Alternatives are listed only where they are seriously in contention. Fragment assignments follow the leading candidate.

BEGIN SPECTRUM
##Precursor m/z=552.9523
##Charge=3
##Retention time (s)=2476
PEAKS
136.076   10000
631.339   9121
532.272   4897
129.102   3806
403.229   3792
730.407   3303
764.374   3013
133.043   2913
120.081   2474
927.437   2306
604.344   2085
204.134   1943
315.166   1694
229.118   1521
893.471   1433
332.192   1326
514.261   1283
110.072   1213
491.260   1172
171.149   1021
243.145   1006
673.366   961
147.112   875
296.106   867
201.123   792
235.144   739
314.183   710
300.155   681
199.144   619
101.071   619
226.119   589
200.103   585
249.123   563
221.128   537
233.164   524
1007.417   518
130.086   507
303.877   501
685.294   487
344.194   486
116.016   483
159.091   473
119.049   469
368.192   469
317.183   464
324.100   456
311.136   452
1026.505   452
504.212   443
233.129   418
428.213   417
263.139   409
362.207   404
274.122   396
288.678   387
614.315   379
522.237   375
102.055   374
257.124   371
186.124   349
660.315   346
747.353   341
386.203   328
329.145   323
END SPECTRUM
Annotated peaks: 147.112 is y1 +K, 204.134 is y2 +G, 332.192 is y3 +Q, 403.229 is y4 +A, 532.272 is y5 +E, 631.339 is y6 +V, 730.407 is y7 +V, 893.471 is y8 +Y, 243.145 is b2 +NK, 344.194 is b3 +T, 491.260 is b4 +F, 604.344 is b5 +L, 764.374 is b6 +C(+57.02), 927.437 is b7 +Y, 1026.505 is b8 +V, 129.102 is y1-H2O, 130.086 is y1-NH3, 186.124 is y2-H2O, 314.183 is y3-H2O, 315.166 is y3-NH3, 386.203 is y4-NH3, 514.261 is y5-H2O, 614.315 is y6-NH3, 226.119 is b2-NH3, 747.353 is b6-NH3, 171.149 is int. VV-CO, 199.144 is int. VV, 200.103 is int. AQ, 201.123 is int. VE-CO, 221.128 is int. TF-CO, 229.118 is int. VE, 235.144 is int. YV-CO, 249.123 is int. TF, 257.124 is int. AQG, 263.139 is int. YV, 274.122 is int. LC(+57.02), 296.106 is int. C(+57.02)Y-CO, 300.155 is int. VEA, 311.136 is int. EAQ-H2O, 324.100 is int. C(+57.02)Y, 329.145 is int. EAQ, 362.207 is int. TFL, 428.213 is int. VEAQ, 522.237 is int. TFLC(+57.02), 101.071 is Imm-Q, 102.055 is Imm-E, 120.081 is Imm-F, 133.043 is Imm-C(cam), 136.076 is Imm-Y
Possible identities:
1. NKTFLC(+57.02)YVVEAQGK (0.99)
Formula: C74H117N19O22S
Explained intensity: 90%
Bond coverage: 12 of 13
Protein: C->U-editing enzyme APOBEC-2 (APOBEC2, Q9Y235)
Location: 66-79
Taxon: Homo sapiens
Order taken from the database: N1-K2

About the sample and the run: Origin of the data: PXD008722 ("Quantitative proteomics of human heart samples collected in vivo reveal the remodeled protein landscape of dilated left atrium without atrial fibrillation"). The sample originates from Homo sapiens. Sample conditions: material: right atrium biopsy; clinical group: mitral valve regurgitation; fraction: 5. Proteins were proteolysed with trypsin. MS instrument: Q Exactive | fragmentation: HCD.